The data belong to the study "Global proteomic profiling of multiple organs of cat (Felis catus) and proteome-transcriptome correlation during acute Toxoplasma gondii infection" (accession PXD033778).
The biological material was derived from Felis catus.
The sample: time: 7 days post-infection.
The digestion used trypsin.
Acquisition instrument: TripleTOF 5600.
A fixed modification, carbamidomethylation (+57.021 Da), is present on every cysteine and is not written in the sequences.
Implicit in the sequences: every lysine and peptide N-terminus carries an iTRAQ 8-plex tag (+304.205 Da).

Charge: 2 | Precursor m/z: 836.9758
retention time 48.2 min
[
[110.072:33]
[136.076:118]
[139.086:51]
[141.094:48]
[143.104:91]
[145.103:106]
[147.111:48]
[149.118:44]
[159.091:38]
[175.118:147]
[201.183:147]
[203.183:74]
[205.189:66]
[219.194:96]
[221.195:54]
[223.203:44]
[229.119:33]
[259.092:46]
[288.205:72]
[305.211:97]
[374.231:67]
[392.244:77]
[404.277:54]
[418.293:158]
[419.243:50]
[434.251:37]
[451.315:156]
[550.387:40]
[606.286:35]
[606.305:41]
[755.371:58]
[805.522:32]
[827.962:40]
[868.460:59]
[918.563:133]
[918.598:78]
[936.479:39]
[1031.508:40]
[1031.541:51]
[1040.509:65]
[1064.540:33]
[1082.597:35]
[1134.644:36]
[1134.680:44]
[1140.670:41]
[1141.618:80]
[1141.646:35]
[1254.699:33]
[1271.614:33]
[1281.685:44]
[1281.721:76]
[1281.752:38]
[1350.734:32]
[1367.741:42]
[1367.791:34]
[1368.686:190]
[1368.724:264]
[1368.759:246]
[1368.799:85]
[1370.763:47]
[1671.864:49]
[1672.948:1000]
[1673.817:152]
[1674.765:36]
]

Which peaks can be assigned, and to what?
y1+: 175.118
y2+: 288.205
y7+: 918.563
y9+: 1134.644
y10+: 1281.721
b1+: 392.244
b5+: 868.460
b6+: 1031.541
b9-H2O+: 1367.741
b9-NH3+: 1368.724
p-H2O++: 827.962
p+: 1672.948
immonium Y: 136.076
cleaved tag: 305.211

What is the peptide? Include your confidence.
SFTDLYIQIIR
Match probability: 0.99

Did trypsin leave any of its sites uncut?
No.

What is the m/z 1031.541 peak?
m/z: 1031.541 | Ion: b6+ | Description: the first 6 residues (SFTDLY), charge 1+

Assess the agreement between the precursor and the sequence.
Calc. m/z 836.9824, error -7.9 ppm.